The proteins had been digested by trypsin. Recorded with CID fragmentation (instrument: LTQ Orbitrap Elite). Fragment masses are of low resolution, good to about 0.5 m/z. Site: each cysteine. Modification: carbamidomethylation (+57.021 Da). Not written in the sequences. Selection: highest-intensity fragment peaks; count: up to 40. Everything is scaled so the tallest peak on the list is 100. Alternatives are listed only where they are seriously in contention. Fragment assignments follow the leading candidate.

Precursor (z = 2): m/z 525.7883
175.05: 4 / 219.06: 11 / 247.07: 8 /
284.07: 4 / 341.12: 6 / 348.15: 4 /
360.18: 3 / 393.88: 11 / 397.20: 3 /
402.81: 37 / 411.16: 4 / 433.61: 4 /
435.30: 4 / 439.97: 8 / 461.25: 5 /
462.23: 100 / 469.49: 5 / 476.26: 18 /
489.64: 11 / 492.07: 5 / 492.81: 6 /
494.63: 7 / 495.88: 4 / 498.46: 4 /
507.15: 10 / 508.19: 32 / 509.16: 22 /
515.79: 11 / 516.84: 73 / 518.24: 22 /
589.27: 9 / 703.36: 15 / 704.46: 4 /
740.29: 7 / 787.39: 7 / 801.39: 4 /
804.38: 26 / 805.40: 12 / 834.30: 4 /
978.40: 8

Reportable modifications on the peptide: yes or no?
No.

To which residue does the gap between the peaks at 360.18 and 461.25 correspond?
Difference 101.07, in line with threonine (T) (residue mass 101.05).

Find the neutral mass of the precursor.
Multiplying (m/z − 1.00728) by 2 gives a neutral mass of 1049.562 Da.

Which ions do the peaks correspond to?
175.05 [y1]; 360.18 [y3]; 461.25 [y4]; 518.24 [y5]; 589.27 [y6]; 703.36 [y7]; 804.38 [y8]; 402.81 [y8^2]; 476.26 [y9^2]; 247.07 [b2]; 348.15 [b3]; 462.23 [b4]; 787.39 [y8-17]; 393.88 [y8-18^2]; 219.06 [a2]; 516.84 [parent-18^2]; 704.46 [y7 isotope]; 805.40 [y8 isotope]

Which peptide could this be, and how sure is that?
VFTNAGTGKR [99%]

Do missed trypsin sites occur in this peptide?
1 in total, after K9.

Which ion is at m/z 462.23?
The m/z 462.23 peak is b4, meaning the first 4 residues (VFTN), charge 1+.

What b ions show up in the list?
b2, b3 and b4.